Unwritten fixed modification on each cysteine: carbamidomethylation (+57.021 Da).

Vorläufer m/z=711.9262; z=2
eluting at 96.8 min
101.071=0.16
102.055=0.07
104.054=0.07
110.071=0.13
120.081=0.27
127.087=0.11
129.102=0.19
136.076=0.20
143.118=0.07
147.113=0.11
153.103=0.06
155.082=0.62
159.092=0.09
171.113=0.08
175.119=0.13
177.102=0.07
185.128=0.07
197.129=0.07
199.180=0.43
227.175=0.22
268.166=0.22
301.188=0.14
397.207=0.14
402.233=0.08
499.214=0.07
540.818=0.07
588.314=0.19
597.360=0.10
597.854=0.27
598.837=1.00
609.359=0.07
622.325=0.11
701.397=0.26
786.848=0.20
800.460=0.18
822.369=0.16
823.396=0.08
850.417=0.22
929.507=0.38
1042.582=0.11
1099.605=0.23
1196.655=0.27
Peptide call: LLPGIEVLWTGPK (prob. 99%)
PTMs: none
Chemical formula: C69H111N15O17
Protein: Protein O-GlcNAcase (Oga, Q9EQQ9)
Matched peaks: 102.055: Imm-E | 127.087: PG-CO internal | 129.102: y1-H2O | 143.118: GI-CO internal | 147.113: y1 | 155.082: PG internal | 159.092: Imm-W | 171.113: GI internal | 199.180: a2 | 227.175: b2 | 268.166: LPG internal | 301.188: y3 | 397.207: PGIE internal | 402.233: y4 | 588.314: y5 | 598.837: y11^2+ | 609.359: PGIEVL internal | 701.397: y6 | 800.460: y7 | 929.507: y8 | 1042.582: y9 | 1099.605: y10 | 1196.655: y11

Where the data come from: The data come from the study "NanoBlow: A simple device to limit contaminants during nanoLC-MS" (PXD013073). Source organism: Mus musculus. The sample: material: brain tryptic digest; dose: 100 ng peptide injected. The digesting enzyme was trypsin. Fragmentation by HCD; spectra measured on Q Exactive.